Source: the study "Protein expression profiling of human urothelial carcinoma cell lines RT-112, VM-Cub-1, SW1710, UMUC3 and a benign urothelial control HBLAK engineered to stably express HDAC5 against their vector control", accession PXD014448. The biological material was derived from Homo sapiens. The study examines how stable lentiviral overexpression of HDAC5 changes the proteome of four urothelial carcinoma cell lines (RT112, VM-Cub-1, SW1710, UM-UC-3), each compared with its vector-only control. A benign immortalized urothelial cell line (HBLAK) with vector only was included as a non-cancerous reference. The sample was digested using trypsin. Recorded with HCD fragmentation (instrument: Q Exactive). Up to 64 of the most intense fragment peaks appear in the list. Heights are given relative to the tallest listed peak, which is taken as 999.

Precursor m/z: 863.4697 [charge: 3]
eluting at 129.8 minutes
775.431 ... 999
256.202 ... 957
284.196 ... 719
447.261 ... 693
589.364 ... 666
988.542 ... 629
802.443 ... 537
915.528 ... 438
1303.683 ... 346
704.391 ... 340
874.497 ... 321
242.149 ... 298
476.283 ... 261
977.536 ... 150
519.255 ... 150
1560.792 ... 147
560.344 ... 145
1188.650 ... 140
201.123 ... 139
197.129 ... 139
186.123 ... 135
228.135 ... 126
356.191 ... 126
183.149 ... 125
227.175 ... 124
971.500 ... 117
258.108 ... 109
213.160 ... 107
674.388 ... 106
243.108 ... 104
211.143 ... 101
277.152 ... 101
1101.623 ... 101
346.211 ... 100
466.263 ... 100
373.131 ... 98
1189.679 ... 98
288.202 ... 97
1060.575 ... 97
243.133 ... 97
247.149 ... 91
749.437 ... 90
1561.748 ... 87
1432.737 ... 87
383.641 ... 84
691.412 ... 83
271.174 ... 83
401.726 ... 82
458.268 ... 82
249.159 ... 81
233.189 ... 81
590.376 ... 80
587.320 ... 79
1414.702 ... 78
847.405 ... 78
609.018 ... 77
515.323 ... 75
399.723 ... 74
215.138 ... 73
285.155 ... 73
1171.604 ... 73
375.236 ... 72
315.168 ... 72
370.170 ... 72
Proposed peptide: [+57.0215]-IIYLNQLLQEDSLNVADLTSLR
Confidence in the match: more likely than not
Neutral mass: 2587.387 Da
Fragment matches: 197.129 int. LT-H2O; 201.123 int. SL; 215.138 int. LT; 227.175 int. LL; 228.135 int. LN; 242.149 int. QL; 243.108 int. NQ; 249.159 int. IY-CO; 256.202 a2; 258.108 int. QE; 271.174 y2-NH3; 277.152 int. IY; 284.196 b2; 285.155 int. NVA; 288.202 y2; 315.168 int. SLN; 356.191 int. LNQ; 375.236 y3; 447.261 b3; 458.268 y4-H2O; 476.283 y4; 519.255 int. YLNQ; 560.344 b4; 589.364 y5; 674.388 b5; 704.391 y6; 775.431 y7; 802.443 b6; 874.497 y8; 915.528 b7; 988.542 y9; 1101.623 y10; 1188.650 y11; 1303.683 y12; 1414.702 y13-H2O; 1432.737 y13; 1560.792 y14